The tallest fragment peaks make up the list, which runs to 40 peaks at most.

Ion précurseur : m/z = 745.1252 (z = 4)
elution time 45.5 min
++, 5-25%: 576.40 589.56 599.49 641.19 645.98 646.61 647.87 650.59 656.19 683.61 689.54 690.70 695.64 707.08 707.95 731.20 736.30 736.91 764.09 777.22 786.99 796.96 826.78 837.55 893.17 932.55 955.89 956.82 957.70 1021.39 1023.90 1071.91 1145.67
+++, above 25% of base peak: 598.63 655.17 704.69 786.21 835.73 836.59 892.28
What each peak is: y5 (576.40); b11++ (598.63); y11++ (650.59); b12++ (655.17); y6 (689.54); b13++ (704.69); y12++ (707.08); y14++ (786.21); y15++ (835.73); y16++ (892.28); y8 (932.55); y17++ (956.82); y18++ (1021.39); b19++ (1023.90)
What it could be:
* LGLSHSQLTEELVASLHTENELDQADK	0.90
Explained intensity: 62%
Bond coverage: 10 of 26
Observed mass: 2976.472 Da

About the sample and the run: Sample conditions: run type: standard; material: synthetic tryptic peptide pool. Instrument: Orbitrap Fusion ETD (fragmentation by CID). Low-resolution MS/MS; allow 0.5 m/z on fragment masses. Origin: chemical peptide synthesis.